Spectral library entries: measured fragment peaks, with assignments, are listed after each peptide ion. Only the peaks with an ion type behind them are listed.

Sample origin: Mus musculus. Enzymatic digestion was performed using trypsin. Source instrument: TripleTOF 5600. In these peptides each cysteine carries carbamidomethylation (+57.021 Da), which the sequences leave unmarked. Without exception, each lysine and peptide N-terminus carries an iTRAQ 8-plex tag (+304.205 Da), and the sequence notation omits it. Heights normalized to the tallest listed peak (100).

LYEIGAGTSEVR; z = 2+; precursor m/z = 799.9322
175.12 <8.4> [y1]
274.19 <8.0> [y2]
305.21 <4.8> [intact tag]
390.30 <4.4> [a1]
418.29 <22.2> [b1]
581.34 <4.5> [b2]
710.40 <6.6> [b3]
776.38 <13.7> [y8]
823.47 <4.2> [b4]
880.50 <3.9> [b5]
889.47 <10.6> [y9]
1018.50 <6.8> [y10]
1181.58 <28.3> [y11]
1598.86 <100.0> [prec]
Certainty: 99%

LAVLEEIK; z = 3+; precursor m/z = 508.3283
102.06 <17.9> [immonium E]
418.30 <51.5> [b1]
451.32 <97.5> [y1]
489.34 <100.0> [b2]
560.40 <20.4> [a3]
588.40 <61.5> [b3]
701.49 <17.9> [b4]
Certainty: 98%